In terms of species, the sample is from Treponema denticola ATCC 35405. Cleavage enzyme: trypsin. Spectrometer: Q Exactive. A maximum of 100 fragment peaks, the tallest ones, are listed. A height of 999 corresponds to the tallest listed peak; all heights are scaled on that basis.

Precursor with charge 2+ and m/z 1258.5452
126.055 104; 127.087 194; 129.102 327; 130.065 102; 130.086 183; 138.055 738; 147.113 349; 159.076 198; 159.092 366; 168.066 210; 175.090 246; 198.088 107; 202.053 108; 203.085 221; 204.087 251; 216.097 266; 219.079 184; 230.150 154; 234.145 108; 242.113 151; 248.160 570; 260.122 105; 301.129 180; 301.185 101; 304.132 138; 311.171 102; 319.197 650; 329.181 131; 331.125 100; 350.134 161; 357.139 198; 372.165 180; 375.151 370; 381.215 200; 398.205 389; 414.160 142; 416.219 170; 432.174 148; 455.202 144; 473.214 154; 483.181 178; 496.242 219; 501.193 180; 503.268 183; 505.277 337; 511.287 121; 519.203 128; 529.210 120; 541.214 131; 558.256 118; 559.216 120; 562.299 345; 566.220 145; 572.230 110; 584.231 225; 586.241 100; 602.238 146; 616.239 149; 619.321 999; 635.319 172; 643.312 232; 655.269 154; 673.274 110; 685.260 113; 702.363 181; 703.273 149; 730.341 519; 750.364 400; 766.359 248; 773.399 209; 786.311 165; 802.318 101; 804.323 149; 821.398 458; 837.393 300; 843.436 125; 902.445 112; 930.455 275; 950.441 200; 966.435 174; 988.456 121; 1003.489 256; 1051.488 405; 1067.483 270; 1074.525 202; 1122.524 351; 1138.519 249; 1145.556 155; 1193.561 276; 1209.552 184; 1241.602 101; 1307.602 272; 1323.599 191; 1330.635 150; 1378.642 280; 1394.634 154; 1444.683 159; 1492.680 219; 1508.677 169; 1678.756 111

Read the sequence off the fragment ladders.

Neutral mass 2515.076 Da (precursor m/z 1258.5452, 2+).

Beginning at water plus a proton (19.018), read the y ions from the C-terminus:
y1 147.113: +128.095 = K
y2 248.160: +101.047 = T
y3 319.197: +71.037 = A
y4 505.277: +186.080 = W
y5 562.299: +57.022 = G
y6 619.321: +57.022 = G
y7 766.359: +147.038 = M(+15.99)
y8 837.393: +71.034 = A
y9 966.435: +129.042 = E
y10 1067.483: +101.048 = T
y11 1138.519: +71.036 = A
y12 1209.552: +71.033 = A
y13 1323.599: +114.047 = N
y14 1394.634: +71.035 = A
y15 1508.677: +114.043 = N
MH+ exceeds the last y ion by 1007.41, corresponding to an unresolved gap

b ions read from the N-terminal end; the starting point is a proton (1.007):
b2 203.085: +202.078 = a gap (could be A + M, or D + S, or T + T, in either order)
b3 304.132: +101.047 = T

Joining the ladders at b 304.132 and y 1508.677: 704.28 = an unresolved gap

The steps fix [202.078 Da]T[704.28 Da]NANAATEAM[Oxidation]GGWATK, where a mass stands for residues that they leave open.

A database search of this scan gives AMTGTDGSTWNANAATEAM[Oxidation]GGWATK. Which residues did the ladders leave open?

202.078: AM, 202.078 by calculation
704.28: GTDGSTW, 704.277 by calculation
Total: 2515.074 Da calculated, 2515.076 Da from the precursor.

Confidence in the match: high, 85%
Alternative assignments: AMTGTDGSTW[Oxidation]NANAATEAMGGWATK [very low, 10%]; AM[Oxidation]TGTDGSTWNANAATEAMGGWATK [very low, 5%]
Marked peaks for the first candidate:
m/z 619.321: y6
m/z 319.197: y3
m/z 248.160: y2
m/z 375.151: internal TGTD
m/z 159.092: imm W
m/z 147.113: y1
m/z 562.299: y5
m/z 505.277: y4
m/z 129.102: y1-H2O
m/z 837.393: y8
m/z 1067.483: y10
m/z 1003.489: y10-CH4SO
m/z 1138.519: y11
m/z 766.359: y7
m/z 175.090: a2
m/z 203.085: b2
m/z 773.399: y8-CH4SO
m/z 1074.525: y11-CH4SO
m/z 1323.599: y13
m/z 1209.552: y12
m/z 130.086: y1-NH3
m/z 301.129: internal GGW
m/z 372.165: internal WNA
m/z 966.435: y9
m/z 1508.677: y15
m/z 1444.683: y15-CH4SO
m/z 1145.556: y12-CH4SO
m/z 1394.634: y14
m/z 473.214: internal TWNA
m/z 230.150: y2-H2O
m/z 242.113: internal TGT-H2O
m/z 1330.635: y14-CH4SO
m/z 804.323: b9-H2O
m/z 616.239: b7-H2O
m/z 703.273: b8-H2O
m/z 304.132: b3
m/z 559.216: b6-H2O
m/z 260.122: internal TGT
m/z 301.185: y3-H2O
m/z 331.125: internal GTDG